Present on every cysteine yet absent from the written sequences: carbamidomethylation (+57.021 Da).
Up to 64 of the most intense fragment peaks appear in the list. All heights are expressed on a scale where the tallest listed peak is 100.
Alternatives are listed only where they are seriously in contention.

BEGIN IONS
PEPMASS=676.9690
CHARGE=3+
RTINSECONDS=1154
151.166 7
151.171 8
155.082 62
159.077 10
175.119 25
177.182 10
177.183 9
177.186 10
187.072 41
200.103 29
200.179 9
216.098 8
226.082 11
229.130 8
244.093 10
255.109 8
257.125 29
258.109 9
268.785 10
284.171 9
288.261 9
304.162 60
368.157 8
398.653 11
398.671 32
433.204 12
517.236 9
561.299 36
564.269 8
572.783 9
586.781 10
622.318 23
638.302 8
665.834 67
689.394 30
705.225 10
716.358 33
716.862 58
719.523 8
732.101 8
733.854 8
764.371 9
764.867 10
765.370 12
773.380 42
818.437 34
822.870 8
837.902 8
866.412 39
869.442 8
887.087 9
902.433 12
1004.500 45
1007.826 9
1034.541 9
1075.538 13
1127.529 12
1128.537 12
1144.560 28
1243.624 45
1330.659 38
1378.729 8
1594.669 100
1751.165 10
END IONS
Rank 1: GAAGENTSVS[+79.9663]AGEEKKEER
Confidence in the match: high, 99%
Modifications: phosphorylation on S10; Formula: C77H130N25O37P; Theoretical neutral mass: 2027.8797 Da; Intensity explained: 58%; Protein match: Testis-specific Y-encoded-like protein 5 (TSPYL5, Q86VY4); Neutral mass: 2027.885 Da; Order taken from the database: G1-A3, E5-S10, G12-E13
Ions assigned: {"y12-H3PO4^2": 665.834, "y2": 304.162, "y11-H3PO4": 1243.624, "y8": 1004.500, "y14-H3PO4^2": 773.380, "int(GE)": 187.072, "y16-H3PO4^2": 866.412, "y12-H3PO4": 1330.659, "y4": 561.299, "y6": 818.437, "y13-H3PO4^2": 716.358, "y5": 689.394, "b4": 257.125, "b3": 200.103, "y10-H3PO4": 1144.560, "y1": 175.119, "y11-H3PO4^2": 622.318, "y9": 1075.538, "y3": 433.204, "int(EN-H2O)": 226.082, "int(GE-CO)": 159.077, "int(EN)": 244.093, "int(AGE)": 258.109, "y10-H3PO4^2": 572.783, "a4": 229.130, "b5-H2O": 368.157, "int(NT)": 216.098, "y15-H3PO4^2": 837.902}

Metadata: Origin (species): Homo sapiens. Conditions of this sample: strain: U2OS expressing HA-RelA; material: HA-RelA immunoprecipitate from cell lysate; genotype: stable HA-RelA expression; extract: TiO2 phosphopeptide enrichment; medium: DMEM with 10% fetal bovine serum. The proteins had been digested by trypsin. Spectra were acquired by CID fragmentation; the instrument was Q Exactive HF.